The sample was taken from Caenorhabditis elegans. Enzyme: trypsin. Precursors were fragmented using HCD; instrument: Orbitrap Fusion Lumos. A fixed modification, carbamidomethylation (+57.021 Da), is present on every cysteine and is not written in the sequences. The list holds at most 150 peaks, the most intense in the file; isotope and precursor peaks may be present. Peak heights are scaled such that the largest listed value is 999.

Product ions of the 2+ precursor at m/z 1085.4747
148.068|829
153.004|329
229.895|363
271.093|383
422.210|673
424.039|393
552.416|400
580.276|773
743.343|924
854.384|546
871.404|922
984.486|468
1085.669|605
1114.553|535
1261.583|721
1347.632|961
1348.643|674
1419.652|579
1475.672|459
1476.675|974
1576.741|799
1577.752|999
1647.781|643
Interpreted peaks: 422.21: y4; 580.28: y6; 743.34: y7; 854.38: y8-NH3; 871.40: y8; 984.49: y9; 1347.63: y12; 1348.64: y12 13C; 1576.74: y15; 1577.75: y15 13C; 1647.78: y16
Match: SSSCTATGASFEIQYGTGSMK
How sure: high, 90%
Formula: C89H140N24O35S2
Theoretical neutral mass: 2168.9354 Da
Mass error: -0.3 ppm
Explained intensity: 56%
Bonds covered: 8 of 20
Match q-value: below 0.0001
From protein: Aspartic protease 3 (asp-3, P55956)
Protein positions: 118-138
Taxon: Caenorhabditis elegans
Neutral mass: 2168.935 Da